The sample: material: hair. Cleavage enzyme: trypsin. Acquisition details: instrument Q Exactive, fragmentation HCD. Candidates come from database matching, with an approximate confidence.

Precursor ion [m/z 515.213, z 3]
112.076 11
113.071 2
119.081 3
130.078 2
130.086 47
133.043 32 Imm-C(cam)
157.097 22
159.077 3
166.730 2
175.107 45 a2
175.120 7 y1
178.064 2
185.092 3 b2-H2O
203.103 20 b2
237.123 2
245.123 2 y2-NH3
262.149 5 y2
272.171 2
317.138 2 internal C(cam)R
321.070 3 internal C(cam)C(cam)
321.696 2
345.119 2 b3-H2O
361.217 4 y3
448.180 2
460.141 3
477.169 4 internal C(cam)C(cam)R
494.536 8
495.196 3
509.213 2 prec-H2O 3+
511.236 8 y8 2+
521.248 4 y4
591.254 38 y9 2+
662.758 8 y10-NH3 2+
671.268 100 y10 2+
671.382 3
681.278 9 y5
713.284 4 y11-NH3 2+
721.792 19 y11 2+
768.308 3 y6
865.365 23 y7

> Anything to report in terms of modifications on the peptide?
Yes. To report: carbamidomethylation on C3, carbamidomethylation on C4, carbamidomethylation on C8 and carbamidomethylation on C9.

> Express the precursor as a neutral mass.
Using (m/z − 1.00728) × 3, the mass is 1542.617 Da.

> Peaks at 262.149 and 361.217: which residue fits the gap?
The separation is 99.068, consistent with valine (V) at residue mass 99.068.

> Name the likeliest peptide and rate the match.
TTC(cam)C(cam)RPSC(cam)C(cam)VSR, 99%

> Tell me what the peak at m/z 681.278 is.
The ion at m/z 681.278 is y5, corresponding to the last 5 residues (CCVSR), charge 1+.